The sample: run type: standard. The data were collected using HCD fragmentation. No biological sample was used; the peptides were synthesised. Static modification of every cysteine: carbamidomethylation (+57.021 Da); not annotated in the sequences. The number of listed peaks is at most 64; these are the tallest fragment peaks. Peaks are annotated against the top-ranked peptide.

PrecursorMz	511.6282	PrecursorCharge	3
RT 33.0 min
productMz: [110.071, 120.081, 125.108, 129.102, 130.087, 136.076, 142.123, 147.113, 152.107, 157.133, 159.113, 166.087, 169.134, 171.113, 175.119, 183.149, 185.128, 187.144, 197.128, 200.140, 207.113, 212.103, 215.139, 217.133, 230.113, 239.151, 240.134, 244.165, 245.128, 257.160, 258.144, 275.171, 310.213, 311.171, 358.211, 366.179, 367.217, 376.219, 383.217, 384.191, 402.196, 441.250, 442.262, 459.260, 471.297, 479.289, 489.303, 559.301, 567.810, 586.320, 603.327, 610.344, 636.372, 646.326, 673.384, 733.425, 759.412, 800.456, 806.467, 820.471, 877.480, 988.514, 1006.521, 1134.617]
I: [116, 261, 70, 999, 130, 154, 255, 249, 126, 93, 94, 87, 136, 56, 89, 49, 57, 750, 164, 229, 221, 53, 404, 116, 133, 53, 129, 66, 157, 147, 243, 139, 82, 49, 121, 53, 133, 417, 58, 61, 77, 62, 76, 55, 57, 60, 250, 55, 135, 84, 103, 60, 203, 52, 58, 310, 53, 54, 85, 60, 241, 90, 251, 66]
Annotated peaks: 120.081: immonium F | 129.102: y1-18 | 130.087: y1-17 | 147.113: y1 | 157.133: int LA-28 | 185.128: int LA | 187.144: a2 | 197.128: b2-18 | 200.140: int AK | 212.103: int TQ-18 | 215.139: b2 | 217.133: int PF-28 | 230.113: int TQ | 245.128: int PF | 257.160: y2-18 | 258.144: y2-17 | 275.171: y2 | 310.213: b3-18 | 358.211: y3-18 | 367.217: y6^2 | 376.219: y3 | 402.196: int KEGS | 459.260: int PFLT | 471.297: y4-18 | 489.303: y4 | 559.301: y10-17^2 | 567.810: y10^2 | 603.327: y11^2 | 636.372: y5 | 733.425: y6 | 800.456: b8 | 877.480: y8 | 988.514: y9-18 | 1006.521: y9 | 1134.617: y10
Proposed peptides:
- LTLAKEGSPFLTQK 0.99
Modifications: none | Molecular formula: C70H117N17O21 | Share of listed intensity explained: 73% | Cleavages seen: 11 of 13 | Measured neutral mass: 1531.863 Da | Order taken from the database: L1-T2, G7-S8